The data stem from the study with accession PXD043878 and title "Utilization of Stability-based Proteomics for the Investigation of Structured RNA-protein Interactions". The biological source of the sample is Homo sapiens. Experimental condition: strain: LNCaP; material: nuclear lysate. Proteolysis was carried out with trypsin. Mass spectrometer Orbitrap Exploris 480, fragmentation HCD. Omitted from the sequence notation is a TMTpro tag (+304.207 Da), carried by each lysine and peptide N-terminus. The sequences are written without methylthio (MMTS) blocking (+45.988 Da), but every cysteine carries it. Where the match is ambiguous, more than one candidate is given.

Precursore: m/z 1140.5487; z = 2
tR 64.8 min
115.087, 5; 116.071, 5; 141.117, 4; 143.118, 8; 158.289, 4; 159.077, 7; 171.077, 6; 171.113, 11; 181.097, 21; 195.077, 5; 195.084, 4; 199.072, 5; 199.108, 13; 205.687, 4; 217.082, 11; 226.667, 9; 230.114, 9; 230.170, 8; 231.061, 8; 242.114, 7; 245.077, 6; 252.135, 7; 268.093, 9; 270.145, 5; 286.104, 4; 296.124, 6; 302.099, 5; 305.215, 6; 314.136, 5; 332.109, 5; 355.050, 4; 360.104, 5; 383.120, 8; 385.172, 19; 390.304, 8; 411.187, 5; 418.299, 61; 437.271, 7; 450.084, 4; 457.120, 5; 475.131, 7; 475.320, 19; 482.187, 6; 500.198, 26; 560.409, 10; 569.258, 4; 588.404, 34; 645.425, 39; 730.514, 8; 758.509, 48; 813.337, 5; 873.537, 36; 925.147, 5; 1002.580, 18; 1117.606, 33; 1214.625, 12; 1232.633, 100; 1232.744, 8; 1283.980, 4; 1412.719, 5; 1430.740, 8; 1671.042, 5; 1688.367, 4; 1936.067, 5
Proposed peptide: LGLGIDEDDPTADDTSAAVT, probability 0.99
Modified residues: only the fixed ones; Formula: C89[13C]7H155N21[15N]2O40; Calculated mass: 2279.0977 Da; Explained intensity: 81%; Bonds covered: 10 of 19; Source protein: Heat shock protein HSP 90-alpha (HSP90AA1, P07900); Measured neutral mass: 2279.083 Da; Termini: one end was not made by the enzyme; Residues the ladder does not order: P10-T11, A12-T20
Peak annotations: b1 418.30, b2 475.32, b3 588.40, b4 645.43, b5 758.51, b6 873.54, b7 1002.58, b8 1117.61, b9 1232.63, b11 1430.74, b9-H2O 1214.63, b11-H2O 1412.72, a1 390.30, a3 560.41, a5 730.51, int GL-CO 143.12, int SA 159.08, int GL 171.11, int PT-H2O 181.10, int DT-H2O 199.07, int PT 199.11, int DT 217.08, int SAA 230.11, int DD 231.06, int DE 245.08, int PTA-H2O 252.14, int PTA 270.15, int DPT-H2O 296.12, int ADD 302.10, int DPT 314.14, int DDT 332.11, int DED 360.10, int DPTA 385.17, int DEDD 475.13, int PTADD 500.20, intact tag 305.22